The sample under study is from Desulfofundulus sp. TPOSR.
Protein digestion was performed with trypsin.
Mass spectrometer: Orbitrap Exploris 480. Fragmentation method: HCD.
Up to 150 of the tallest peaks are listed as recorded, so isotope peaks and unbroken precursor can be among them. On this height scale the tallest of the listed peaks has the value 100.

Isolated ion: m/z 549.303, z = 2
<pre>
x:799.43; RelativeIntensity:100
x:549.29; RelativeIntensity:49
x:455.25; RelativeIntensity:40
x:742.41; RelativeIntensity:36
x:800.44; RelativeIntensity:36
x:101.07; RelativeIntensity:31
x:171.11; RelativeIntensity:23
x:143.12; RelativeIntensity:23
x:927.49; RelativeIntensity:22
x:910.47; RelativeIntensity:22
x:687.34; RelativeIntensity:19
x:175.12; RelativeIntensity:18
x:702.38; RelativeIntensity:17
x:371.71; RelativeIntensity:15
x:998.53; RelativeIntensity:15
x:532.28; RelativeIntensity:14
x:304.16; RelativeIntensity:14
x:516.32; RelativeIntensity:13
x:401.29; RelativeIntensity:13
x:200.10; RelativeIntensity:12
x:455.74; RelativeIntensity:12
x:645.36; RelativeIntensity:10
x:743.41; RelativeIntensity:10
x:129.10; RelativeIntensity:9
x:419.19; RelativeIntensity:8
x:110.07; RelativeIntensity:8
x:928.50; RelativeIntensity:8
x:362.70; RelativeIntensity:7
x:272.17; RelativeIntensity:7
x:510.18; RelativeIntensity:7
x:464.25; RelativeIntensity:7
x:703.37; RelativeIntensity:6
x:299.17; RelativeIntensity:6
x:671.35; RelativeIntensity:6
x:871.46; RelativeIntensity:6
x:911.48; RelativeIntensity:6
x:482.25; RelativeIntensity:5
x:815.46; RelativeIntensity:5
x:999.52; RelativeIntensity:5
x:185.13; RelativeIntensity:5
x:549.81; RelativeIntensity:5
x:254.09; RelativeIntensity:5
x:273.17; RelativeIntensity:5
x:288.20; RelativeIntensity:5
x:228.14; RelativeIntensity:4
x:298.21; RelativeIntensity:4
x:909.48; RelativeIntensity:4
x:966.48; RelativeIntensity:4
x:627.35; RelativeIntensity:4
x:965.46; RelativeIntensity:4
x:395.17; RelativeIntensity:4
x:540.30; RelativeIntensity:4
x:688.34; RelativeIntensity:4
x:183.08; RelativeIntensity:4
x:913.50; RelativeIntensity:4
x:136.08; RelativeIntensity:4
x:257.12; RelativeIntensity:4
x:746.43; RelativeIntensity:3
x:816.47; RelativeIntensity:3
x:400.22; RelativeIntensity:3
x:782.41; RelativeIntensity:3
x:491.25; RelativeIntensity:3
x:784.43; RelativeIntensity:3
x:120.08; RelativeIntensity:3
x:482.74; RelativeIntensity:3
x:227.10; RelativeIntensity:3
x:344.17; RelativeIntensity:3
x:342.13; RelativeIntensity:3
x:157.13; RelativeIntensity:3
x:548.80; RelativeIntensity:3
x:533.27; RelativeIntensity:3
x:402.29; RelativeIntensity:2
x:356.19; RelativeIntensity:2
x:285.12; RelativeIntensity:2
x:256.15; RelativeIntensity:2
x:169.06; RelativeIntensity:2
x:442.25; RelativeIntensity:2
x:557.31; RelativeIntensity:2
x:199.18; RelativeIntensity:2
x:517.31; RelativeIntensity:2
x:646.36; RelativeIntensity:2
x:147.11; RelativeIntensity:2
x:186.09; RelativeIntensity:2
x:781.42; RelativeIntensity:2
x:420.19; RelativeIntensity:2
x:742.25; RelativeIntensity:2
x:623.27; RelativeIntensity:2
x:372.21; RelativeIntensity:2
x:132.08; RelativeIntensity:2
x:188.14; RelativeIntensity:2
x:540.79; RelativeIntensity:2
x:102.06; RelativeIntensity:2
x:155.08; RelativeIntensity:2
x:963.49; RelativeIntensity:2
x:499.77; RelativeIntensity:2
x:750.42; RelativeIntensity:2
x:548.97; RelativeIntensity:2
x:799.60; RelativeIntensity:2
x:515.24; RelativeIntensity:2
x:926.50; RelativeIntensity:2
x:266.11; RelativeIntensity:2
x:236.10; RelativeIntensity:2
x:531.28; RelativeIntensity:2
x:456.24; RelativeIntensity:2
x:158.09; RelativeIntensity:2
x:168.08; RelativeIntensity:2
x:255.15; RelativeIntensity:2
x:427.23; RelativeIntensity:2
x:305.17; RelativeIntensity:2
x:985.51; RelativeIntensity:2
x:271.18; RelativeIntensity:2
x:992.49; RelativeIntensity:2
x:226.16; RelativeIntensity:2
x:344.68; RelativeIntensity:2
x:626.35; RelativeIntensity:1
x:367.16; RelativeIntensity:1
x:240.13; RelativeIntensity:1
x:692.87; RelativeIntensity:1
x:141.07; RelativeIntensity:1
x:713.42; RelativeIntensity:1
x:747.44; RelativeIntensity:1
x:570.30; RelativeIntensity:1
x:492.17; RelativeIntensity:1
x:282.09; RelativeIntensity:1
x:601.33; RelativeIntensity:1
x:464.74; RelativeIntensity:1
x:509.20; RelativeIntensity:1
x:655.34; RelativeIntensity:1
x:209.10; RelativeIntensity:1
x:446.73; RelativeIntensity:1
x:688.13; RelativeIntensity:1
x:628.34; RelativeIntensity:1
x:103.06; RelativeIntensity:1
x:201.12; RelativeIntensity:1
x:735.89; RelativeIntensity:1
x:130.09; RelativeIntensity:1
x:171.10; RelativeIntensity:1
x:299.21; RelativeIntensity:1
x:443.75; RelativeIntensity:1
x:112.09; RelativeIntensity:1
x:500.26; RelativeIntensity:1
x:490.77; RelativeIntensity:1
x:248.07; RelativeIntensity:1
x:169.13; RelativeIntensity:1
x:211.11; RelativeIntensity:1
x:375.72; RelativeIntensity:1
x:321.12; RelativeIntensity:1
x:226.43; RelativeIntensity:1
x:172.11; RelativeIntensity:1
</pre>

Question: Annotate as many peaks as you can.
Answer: 175.12 [y(1)], 288.20 [y(2)], 401.29 [y(3)], 516.32 [y(4)], 645.36 [y(5)], 742.41 [y(6)], 371.71 [y(6)++], 799.43 [y(7)], 400.22 [y(7)++], 927.49 [y(8)], 464.25 [y(8)++], 998.53 [y(9)], 499.77 [y(9)++], 171.11 [b(2)], 299.17 [b(3)], 356.19 [b(4)], 158.09 [y(1)-NH3], 627.35 [y(5)-H2O], 362.70 [y(6)-H2O++], 781.42 [y(7)-H2O], 782.41 [y(7)-NH3], 909.48 [y(8)-H2O], 910.47 [y(8)-NH3], 455.25 [y(8)-H2O++], 490.77 [y(9)-H2O++], 491.25 [y(9)-NH3++], 143.12 [a(2)], 271.18 [a(3)], 540.30 [prec-H2O++], 540.79 [prec-NH3++], 155.08 [internal-GP], 186.09 [internal-QG], 200.10 [internal-AQ], 227.10 [internal-PE], 257.12 [internal-AQG], 342.13 [internal-PED], 101.07 [imm Q], 102.06 [imm E], 112.09 [imm R-NH3], 372.21 [y(6)++ isotope], 402.29 [y(3) isotope], 455.74 [y(8)-H2O++ isotope], 456.24 [y(8)-H2O++ 2nd isotope], 743.41 [y(6) isotope], 800.44 [y(7) isotope], 911.48 [y(8)-NH3 isotope], 928.50 [y(8) isotope]

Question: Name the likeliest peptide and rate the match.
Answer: VAQGPEDLIR
Match confidence: 0.99
Competing matches: nothing close

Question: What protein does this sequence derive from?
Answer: Biotin carboxylase (SAMN02745219_01776, A0A1M6GLE0, Desulfofundulus thermosubterraneus), residues 170 to 179.

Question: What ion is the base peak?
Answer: Assignment for m/z 799.43: y(7), i.e. the last 7 residues (GPEDLIR), charge 1+.